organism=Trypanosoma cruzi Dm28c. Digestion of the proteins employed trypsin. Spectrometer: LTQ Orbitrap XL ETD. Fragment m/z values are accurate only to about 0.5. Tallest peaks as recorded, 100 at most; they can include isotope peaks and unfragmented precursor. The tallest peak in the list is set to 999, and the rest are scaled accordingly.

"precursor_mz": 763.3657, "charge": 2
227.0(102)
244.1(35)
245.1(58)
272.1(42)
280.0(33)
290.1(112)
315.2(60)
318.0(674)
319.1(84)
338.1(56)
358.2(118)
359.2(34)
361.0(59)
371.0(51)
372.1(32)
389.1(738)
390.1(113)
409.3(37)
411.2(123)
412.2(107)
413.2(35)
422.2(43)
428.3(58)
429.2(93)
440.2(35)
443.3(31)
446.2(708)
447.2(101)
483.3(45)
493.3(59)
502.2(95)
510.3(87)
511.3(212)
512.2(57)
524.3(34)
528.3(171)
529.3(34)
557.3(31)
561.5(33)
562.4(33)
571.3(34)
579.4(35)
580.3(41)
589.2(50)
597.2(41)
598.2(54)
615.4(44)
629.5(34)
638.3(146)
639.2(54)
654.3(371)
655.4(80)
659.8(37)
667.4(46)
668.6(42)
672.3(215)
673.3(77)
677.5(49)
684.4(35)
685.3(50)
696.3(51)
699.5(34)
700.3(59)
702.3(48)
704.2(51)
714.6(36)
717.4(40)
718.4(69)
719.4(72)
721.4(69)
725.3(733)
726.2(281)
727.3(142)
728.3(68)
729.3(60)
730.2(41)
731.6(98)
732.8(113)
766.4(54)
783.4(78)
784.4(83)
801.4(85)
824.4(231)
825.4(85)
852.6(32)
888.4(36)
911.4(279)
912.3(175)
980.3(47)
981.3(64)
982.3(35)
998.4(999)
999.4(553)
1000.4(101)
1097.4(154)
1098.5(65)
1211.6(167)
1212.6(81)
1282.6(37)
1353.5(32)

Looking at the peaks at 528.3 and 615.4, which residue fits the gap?
The gap equals 87.1 and corresponds to serine (S), which has a residue mass of 87.0.

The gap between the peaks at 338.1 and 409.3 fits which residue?
The step is 71.2; alanine (A) has residue mass 71.0 and matches it.

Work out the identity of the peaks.
338.1: y2 +YR; 409.3: y3 +A; 524.3: y4 +D; 638.3: y5 +N; 725.3: y6 +S; 824.4: y7 +V; 911.4: y8 +S; 998.4: y9 +S; 1097.4: y10 +V; 1211.6: y11 +N; 1282.6: y12 +A; 244.1: b3 +TAA; 315.2: b4 +A; 429.2: b5 +N; 528.3: b6 +V; 615.4: b7 +S; 702.3: b8 +S; 801.4: b9 +V; 888.4: b10 +S; 980.3: y9-18; 411.2: b5-18; 510.3: b6-18; 511.3: b6-17; 598.2: b7-17; 684.4: b8-18; 685.3: b8-17; 783.4: b9-18; 784.4: b9-17; 512.2: b6-17 isotope; 529.3: b6 isotope; 639.2: y5 isotope; 726.2: y6 isotope; 825.4: y7 isotope; 912.3: y8 isotope; 999.4: y9 isotope; 1098.5: y10 isotope; 1212.6: y11 isotope

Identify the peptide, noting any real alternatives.
TAAANVSSVSNDAYR, 99%

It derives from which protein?
Splicing factor ptsr1 interacting protein (TCDM_04069, V5B288), residues 289 to 303.

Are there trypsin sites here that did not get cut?
No missed sites.

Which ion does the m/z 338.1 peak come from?
Identity of m/z 338.1: y2 - the last 2 residues (YR), charge 1+.